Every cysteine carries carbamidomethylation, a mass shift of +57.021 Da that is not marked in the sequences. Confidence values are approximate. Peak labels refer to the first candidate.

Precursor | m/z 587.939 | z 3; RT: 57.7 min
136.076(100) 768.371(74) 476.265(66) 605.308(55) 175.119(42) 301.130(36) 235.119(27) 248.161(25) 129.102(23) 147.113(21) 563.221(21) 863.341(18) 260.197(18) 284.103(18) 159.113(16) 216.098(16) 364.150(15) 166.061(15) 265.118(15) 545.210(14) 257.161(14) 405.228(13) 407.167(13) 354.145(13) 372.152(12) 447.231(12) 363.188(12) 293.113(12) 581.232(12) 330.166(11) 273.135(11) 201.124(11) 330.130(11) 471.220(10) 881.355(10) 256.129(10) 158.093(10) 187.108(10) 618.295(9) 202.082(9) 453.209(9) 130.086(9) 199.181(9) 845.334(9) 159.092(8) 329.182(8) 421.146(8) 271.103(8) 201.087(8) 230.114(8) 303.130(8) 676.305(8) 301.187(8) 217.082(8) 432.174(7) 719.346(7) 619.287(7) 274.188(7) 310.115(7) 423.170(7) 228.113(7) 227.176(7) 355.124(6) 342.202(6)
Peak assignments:
- y1 +R, 175.119
- y2 +V, 274.188
- y3 +M, 405.228
- y4 +A, 476.265
- y5 +E, 605.308
- y6 +Y, 768.371
- b2 +YH, 301.130
- b6(2+), 354.145
- b8 +SS, 881.355
- y1-17, 158.093
- y2-17, 257.161
- b8-18, 863.341
- b8-18(2+), 432.174
- a2, 273.135
- int. EA, 201.087
- int. SI, 201.124
- int. HP, 235.119
- int. YE-28, 265.118
- int. YE, 293.113
- int. HGD, 310.115
- int. YEA, 364.150
- int. PHGD, 407.167
- int. PHGDSS, 581.232
- immonium Y, 136.076
Rank 1: YHPHGDSSIYEAMVR
Est. probability: 0.99
Other candidates: n/a
Modifications: none
Formula: C77H112N22O24S
Calculated monoisotopic mass: 1760.7941 Da
Share of listed intensity explained: 57%
Backbone bonds with an ion: 9 of 14
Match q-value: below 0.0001
Measured neutral mass: 1760.795 Da

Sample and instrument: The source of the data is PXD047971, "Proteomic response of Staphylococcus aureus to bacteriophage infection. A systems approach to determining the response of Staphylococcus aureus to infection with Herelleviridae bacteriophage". The material is from Staphylococcus aureus. Sample details: strain: SA191REV (sequence type 239); material: cells; medium: LB. The peptides result from digestion with trypsin. For these measurements the instrument was Q Exactive HF.